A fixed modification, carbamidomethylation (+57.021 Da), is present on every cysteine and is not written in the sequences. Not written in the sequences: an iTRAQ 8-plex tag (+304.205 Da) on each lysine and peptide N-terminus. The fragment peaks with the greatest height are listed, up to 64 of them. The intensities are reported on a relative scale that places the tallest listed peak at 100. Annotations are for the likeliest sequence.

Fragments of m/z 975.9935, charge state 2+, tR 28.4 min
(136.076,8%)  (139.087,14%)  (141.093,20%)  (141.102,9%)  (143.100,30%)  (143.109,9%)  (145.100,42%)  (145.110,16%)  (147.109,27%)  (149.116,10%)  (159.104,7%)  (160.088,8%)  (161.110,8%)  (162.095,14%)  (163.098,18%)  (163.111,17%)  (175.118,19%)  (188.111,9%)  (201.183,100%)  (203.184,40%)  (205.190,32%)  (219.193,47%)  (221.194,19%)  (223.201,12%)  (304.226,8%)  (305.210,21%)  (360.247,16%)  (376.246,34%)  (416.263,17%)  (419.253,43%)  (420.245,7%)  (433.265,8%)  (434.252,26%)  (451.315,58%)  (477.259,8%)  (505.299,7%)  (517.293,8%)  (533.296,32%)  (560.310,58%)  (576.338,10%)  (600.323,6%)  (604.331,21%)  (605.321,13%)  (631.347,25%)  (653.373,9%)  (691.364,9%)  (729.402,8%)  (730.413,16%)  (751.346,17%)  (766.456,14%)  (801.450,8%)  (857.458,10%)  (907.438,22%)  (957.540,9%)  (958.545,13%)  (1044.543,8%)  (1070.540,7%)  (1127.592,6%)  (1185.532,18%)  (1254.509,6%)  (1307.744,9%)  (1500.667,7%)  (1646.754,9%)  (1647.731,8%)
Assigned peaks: 451.315 (y1) | 653.373 (y3) | 766.456 (y4) | 1044.543 (y6) | 419.253 (b1) | 533.296 (b2) | 604.331 (b3) | 691.364 (b4) | 907.438 (b6) | 1185.532 (b8) | 1500.667 (b11) | 505.299 (a2) | 576.338 (a3) | 136.076 (imm. Y) | 305.210 (tag ion)
Ranking: {"NNASTDYDLSDK": "99%"}
Modified residues: only the fixed ones
Precursor error: -3.4 ppm
From protein: Large ribosomal subunit protein uL3 (RPL3, P39023)
Residues: 301-312
Precursor neutral mass: 1949.972 Da

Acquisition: Biological source: Homo sapiens. The sample: material: uterosacral ligament connective tissue. Digest: trypsin. For these measurements the instrument was Q Exactive.